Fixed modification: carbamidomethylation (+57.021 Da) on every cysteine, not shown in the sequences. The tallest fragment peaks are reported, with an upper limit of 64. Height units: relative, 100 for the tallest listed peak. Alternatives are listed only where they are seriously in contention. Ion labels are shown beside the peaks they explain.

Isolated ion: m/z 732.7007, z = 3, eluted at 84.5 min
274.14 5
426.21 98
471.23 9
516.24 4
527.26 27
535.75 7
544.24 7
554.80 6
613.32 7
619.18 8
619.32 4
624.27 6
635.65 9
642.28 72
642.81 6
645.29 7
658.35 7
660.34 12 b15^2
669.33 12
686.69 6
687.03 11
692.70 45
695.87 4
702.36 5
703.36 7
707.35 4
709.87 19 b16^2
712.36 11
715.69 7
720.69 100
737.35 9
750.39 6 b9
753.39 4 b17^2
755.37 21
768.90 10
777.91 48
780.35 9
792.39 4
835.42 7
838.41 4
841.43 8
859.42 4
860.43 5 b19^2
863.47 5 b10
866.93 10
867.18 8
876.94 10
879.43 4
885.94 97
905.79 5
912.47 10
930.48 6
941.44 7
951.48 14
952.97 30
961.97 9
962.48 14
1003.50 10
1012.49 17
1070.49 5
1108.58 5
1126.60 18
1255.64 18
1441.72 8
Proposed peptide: GGAGHGSLIILGGNDVSDVKCGI
Reliability: 35%
Could also be: other (prob. 65%)
Measured neutral mass: 2195.080 Da

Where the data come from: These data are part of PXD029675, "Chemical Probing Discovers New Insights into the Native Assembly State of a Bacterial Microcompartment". Derived from Salmonella enterica subsp. enterica serovar Typhimurium str. LT2. Conditions of this sample: strain: LT2; treatment: DSSO cross-linker. Digest: trypsin. Instrument used: Orbitrap Fusion Lumos. Fragmentation used: CID.